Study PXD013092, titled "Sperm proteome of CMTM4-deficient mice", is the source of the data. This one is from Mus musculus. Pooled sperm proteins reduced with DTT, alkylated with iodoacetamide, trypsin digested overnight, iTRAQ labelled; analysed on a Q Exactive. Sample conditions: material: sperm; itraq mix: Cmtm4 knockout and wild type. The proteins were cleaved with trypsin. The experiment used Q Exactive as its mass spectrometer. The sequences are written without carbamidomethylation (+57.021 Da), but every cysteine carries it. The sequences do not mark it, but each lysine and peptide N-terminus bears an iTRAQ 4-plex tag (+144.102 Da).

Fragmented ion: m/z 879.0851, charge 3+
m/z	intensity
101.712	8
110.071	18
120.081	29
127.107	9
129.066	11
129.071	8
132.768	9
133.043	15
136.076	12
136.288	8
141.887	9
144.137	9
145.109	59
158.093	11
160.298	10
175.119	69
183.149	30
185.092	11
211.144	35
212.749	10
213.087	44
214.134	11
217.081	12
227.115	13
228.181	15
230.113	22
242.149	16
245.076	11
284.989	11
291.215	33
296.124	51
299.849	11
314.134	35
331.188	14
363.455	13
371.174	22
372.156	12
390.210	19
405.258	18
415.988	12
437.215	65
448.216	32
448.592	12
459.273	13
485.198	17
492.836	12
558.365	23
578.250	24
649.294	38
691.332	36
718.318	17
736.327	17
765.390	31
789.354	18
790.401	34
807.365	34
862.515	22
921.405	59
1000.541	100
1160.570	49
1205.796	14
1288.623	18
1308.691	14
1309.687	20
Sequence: YEPDSANPDTLQCPIVLCGWR
Chance of being right: 0.99
Other candidates: none in contention
Modifications: only the fixed ones; Calculated mass: 2634.2328 Da; Backbone bonds with an ion: 12 of 20; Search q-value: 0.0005; Protein: RNA cytosine C(5)-methyltransferase NSUN2 (Nsun2, Q1HFZ0); Protein positions: 660-680; Taxon: Mus musculus
Matched peaks: 133.043 imm. C(cam), 136.076 imm. Y, 145.109 intact tag, 158.093 y1-17, 175.119 y1, 183.149 PI-28 internal, 185.092 PD-28 internal, 211.144 PI internal, 213.087 PD internal, 217.081 DT internal, 242.149 LQ internal, 296.124 PDT-18 internal, 314.134 PDT internal, 371.174 CPI internal, 437.215 b2, 485.198 PDSAN internal, 578.250 y4, 649.294 b4, 691.332 y5, 718.318 b5-18, 736.327 b5, 789.354 b6-18, 790.401 y6, 807.365 b6, 921.405 b7, 1000.541 y8, 1160.570 y9, 1288.623 y10